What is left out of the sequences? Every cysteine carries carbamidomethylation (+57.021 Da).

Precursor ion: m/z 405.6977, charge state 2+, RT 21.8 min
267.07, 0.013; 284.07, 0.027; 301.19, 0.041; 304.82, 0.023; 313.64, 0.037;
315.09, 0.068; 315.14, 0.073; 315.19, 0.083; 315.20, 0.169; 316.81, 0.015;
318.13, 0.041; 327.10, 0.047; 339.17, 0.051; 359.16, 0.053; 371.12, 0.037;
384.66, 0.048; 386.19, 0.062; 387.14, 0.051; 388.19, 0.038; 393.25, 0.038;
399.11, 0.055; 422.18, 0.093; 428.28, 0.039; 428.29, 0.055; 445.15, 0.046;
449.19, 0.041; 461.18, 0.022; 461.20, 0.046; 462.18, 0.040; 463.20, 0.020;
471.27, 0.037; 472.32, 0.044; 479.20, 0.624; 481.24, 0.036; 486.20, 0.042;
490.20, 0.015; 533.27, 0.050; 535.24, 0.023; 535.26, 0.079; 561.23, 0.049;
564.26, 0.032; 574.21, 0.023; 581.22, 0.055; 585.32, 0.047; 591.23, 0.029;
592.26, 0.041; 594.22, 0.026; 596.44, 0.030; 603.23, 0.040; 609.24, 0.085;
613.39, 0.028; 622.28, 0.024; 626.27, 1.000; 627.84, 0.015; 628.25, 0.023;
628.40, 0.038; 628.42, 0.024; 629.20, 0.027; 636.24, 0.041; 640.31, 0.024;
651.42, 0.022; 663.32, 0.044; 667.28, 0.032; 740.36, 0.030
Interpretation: ALFGSCR
Match probability: 80%
Precursor neutral mass: 809.381 Da
Annotation:
422.18,y3
479.20,y4
626.27,y5
313.64,y5(2+)
318.13,y2-17
461.20,y4-18
462.18,y4-17
609.24,y5-17

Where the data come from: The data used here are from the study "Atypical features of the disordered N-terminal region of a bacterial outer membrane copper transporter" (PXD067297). Species: Caulobacter vibrioides NA1000. Sample conditions: strain: NA1000; medium: PYE. Enzymatic digestion was performed using trypsin. The spectra were recorded on timsTOF Pro.